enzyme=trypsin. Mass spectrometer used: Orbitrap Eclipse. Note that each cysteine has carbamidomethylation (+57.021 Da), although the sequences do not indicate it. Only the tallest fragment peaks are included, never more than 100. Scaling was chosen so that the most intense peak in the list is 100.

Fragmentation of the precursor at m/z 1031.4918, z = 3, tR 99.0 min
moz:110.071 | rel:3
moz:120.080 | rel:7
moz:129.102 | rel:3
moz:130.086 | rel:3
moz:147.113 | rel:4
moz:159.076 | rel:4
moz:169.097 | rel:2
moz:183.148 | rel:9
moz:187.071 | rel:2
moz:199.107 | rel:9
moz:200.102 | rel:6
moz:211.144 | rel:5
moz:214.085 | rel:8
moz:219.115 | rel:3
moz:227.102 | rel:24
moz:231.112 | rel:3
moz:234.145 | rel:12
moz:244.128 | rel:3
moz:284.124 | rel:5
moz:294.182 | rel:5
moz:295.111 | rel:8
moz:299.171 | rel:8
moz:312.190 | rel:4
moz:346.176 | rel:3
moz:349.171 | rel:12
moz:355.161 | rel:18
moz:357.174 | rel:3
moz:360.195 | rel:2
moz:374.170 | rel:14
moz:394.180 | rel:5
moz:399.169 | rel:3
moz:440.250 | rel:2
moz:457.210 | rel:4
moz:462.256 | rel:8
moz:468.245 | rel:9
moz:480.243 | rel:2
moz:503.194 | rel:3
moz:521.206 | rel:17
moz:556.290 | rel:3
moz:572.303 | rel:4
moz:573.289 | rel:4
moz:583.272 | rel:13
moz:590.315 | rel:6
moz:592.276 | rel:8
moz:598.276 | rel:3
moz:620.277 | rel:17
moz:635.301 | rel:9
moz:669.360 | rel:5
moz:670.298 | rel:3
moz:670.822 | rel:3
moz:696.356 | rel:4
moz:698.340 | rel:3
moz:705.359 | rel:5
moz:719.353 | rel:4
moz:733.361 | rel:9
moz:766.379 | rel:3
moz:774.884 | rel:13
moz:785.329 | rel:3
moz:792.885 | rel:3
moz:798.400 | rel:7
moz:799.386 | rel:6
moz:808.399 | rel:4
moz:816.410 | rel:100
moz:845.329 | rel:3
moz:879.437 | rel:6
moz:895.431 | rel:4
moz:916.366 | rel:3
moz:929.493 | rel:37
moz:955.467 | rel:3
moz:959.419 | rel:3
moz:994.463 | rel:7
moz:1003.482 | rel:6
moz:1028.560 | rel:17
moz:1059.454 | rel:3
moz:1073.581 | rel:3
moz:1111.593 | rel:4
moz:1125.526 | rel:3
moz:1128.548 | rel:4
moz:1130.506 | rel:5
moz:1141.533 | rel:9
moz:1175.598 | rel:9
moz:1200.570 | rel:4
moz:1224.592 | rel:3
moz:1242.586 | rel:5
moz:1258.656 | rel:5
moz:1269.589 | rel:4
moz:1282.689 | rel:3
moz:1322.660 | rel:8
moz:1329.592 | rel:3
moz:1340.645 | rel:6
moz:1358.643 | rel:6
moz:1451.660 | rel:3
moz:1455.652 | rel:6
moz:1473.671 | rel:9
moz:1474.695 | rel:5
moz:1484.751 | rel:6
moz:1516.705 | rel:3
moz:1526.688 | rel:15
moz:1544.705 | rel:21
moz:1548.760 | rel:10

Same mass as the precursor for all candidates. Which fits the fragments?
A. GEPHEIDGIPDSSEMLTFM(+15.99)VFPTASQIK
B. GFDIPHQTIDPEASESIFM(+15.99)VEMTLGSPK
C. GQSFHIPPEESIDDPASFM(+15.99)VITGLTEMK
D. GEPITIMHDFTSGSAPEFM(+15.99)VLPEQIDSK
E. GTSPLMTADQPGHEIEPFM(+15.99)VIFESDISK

Candidate D: GEPITIMHDFTSGSAPEFM(+15.99)VLPEQIDSK. Matched ions (b and y): 4 for A, 3 for B, 3 for C, 21 for D and 5 for E.

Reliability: confident
Explained peaks:
  816.410 y7
  929.493 y8
  227.102 int. EP
  1544.705 b15
  355.161 int. PEQ
  521.206 int. PEFM(+15.99)
  1028.560 y9
  620.277 int. PEFM(+15.99)V
  1526.688 b15-H2O
  374.170 int. PEF
  774.884 y13++
  583.272 int. PEQID
  234.145 y2
  349.171 y3
  1548.760 y13
  468.245 int. LPEQ
  183.148 int. PI-CO
  199.107 int. EP-CO
  1175.598 y10
  1141.533 b10
  1473.671 b14
  733.361 int. PEFM(+15.99)VL
  295.111 int. FM(+15.99)
  462.256 y4
  1322.660 y11
  120.080 Imm-F
  994.463 b9
  798.400 y7-H2O
  799.386 y7-NH3
  590.315 y5
  1455.652 b14-H2O
  879.437 b8
  211.144 int. PI
  1242.586 b11
  394.180 int. FM(+15.99)V
  284.124 b3
  294.182 int. PIT-H2O
  147.113 y1
  312.190 int. PIT
  719.353 y6
  572.303 y5-H2O
  1111.593 y10-CH4SO
  573.289 y5-NH3
  159.076 a2
  129.102 y1-H2O
  1516.705 a15
  130.086 y1-NH3
  357.174 int. QID
  110.071 Imm-H
  169.097 int. AP
  187.071 b2
  480.243 b5-H2O
  360.195 int. M(+15.99)VL